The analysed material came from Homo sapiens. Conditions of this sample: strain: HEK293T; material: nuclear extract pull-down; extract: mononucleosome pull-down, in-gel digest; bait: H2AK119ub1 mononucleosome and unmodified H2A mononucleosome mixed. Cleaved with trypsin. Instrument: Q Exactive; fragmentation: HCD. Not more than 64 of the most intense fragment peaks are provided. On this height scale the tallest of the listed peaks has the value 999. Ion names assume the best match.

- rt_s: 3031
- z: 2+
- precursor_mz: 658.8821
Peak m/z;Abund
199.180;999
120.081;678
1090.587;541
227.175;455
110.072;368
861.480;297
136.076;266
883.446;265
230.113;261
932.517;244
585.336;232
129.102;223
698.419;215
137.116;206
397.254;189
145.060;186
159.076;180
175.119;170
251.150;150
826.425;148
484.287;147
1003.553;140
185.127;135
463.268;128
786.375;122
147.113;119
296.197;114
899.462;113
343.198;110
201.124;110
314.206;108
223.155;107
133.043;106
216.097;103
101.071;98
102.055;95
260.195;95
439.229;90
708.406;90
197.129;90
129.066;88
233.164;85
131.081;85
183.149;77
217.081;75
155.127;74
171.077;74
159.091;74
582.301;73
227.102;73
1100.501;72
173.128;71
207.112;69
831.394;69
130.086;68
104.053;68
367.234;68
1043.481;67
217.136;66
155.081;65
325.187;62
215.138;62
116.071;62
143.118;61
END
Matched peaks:
199.18 a2
1090.59 y10
227.18 b2
110.07 imm H
861.48 y7
136.08 imm Y
230.11 int. SAA
932.52 y8
585.34 y5
129.10 y1-H2O
698.42 y6
397.25 y3
159.08 int. SA
251.15 int. HL
484.29 y4
1003.55 y9
147.11 y1
296.20 b3-H2O
343.20 int. LSAA
201.12 int. LS
314.21 b3
223.16 int. HL-CO
260.20 y2
439.23 int. ITSH
197.13 int. IT-H2O
131.08 int. SA-CO
173.13 int. LS-CO
130.09 y1-NH3
367.23 b4-H2O
215.14 int. IT
Rank 1: LLSAAYITSHLK
Conf.: 99%
Competing matches: n/a
PTMs: none | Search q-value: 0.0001 | Protein match: Vascular endothelial zinc finger 1 (VEZF1, Q14119) | Location: 295-306 | Organism: Homo sapiens | Neutral mass: 1315.750 Da